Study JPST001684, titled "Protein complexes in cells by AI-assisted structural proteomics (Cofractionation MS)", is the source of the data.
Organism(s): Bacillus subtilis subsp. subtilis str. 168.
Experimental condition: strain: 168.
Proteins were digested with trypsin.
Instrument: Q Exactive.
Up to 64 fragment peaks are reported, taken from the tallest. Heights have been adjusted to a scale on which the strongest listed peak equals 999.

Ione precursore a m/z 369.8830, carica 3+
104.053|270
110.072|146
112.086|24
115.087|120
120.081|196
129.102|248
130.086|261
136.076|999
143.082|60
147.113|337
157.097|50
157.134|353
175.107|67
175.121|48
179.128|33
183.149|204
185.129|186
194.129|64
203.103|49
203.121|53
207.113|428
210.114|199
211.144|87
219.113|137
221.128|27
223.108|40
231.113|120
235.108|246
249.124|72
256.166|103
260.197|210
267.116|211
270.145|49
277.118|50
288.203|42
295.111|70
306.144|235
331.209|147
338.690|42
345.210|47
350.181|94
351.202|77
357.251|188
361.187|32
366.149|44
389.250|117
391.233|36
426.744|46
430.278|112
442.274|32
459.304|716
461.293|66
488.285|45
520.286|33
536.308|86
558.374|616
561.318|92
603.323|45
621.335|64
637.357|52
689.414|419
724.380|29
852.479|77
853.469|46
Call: LAAYMVGVRK
Probability correct: 0.99
Precursor error: +0.1 ppm | Matched intensity: 65% | Backbone bonds with an ion: 6 of 9 | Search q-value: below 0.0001 | Species: Bacillus subtilis | Neutral mass: 1106.627 Da
Peak identities:
136.08 imm. Y
459.30 y4
558.37 y5
207.11 int. AY-28
689.41 y6
157.13 a2
147.11 y1
104.05 imm. M
130.09 y1-17
129.10 y1-18
235.11 int. AY
306.14 int. AAY
267.12 int. YM-28
185.13 b2
115.09 int. AA-28
256.17 b3
852.48 y7
295.11 int. YM
143.08 int. AA
157.10 int. VG
345.21 y6^2
426.74 y7^2
366.15 int. AYM
442.27 y4-17
112.09 imm. R-17